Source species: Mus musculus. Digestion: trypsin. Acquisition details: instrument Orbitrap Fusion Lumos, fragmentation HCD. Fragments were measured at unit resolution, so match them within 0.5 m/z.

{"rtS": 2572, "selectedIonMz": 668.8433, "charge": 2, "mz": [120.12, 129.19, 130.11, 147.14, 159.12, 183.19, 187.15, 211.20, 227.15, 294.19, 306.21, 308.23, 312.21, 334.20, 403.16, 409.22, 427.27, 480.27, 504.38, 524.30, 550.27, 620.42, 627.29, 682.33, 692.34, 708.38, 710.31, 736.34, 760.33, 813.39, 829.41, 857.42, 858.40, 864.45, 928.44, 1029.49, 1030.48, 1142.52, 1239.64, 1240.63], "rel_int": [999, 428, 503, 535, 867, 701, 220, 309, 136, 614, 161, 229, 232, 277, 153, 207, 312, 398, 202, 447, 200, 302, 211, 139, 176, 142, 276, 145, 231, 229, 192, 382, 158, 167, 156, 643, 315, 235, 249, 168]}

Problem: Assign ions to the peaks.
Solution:
147.14	y1 +K
294.19	y2 +F
480.27	y3 +W
627.29	y4 +F
813.39	y5 +W
928.44	y6 +D
1029.49	y7 +T
1142.52	y8 +I
1239.64	y9 +P
620.42	y9^2+
308.23	b3 +PPI
409.22	b4 +T
524.30	b5 +D
710.31	b6 +W
857.42	b7 +F
129.19	y1-H2O
130.11	y1-NH3
692.34	b6-H2O
682.33	a6
829.41	a7
120.12	imm F
159.12	imm W
858.40	b7 isotope
1030.48	y7 isotope
1240.63	y9 isotope

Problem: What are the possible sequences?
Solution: PPITDWFWFK 0.99

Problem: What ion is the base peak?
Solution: m/z 120.12 is assigned as imm F, that is, the immonium ion of phenylalanine.